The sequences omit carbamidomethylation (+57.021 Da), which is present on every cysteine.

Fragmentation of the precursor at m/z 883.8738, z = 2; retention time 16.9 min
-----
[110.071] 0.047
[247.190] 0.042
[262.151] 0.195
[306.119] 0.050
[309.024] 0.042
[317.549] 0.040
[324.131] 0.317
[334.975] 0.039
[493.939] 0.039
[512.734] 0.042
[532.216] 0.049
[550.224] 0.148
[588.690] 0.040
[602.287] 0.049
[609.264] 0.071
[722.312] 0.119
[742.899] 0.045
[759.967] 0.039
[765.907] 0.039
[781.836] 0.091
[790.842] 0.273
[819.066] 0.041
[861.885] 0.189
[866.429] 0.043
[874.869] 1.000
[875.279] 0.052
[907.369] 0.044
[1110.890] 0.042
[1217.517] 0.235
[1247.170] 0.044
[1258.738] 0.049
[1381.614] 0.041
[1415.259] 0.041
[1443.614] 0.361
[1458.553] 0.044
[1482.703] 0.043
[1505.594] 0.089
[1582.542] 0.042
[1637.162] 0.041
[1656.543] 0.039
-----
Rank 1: EGHPEPEMGSNPQDSR
Reliability: 90%
Mods: none; Formula: C70H107N23O29S; Calculated mass: 1765.7326 Da; Error: +0.3 ppm; Share of listed intensity explained: 73%; Cleavages seen: 6 of 15; Neutral mass: 1765.733 Da; Residues the ladder does not order: E1-G2, P4-E5, P6-M8, G9-N11, P12-D14, S15-R16
Identified fragments:
110.071: H immonium
262.151: y2
306.119: b3-H2O
324.131: b3
532.216: b5-H2O
550.224: b5
602.287: y5
609.264: y11++
722.312: y13++
781.836: y14-H2O++
790.842: y14++
874.869: p-H2O++
907.369: b8
1217.517: y11
1443.614: y13
1505.594: b14

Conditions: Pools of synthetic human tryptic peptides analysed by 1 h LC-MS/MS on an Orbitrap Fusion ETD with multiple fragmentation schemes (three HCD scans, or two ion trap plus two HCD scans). The sample: run type: standard. Ion dissociation was performed by HCD. These are synthetic peptides, not a digest.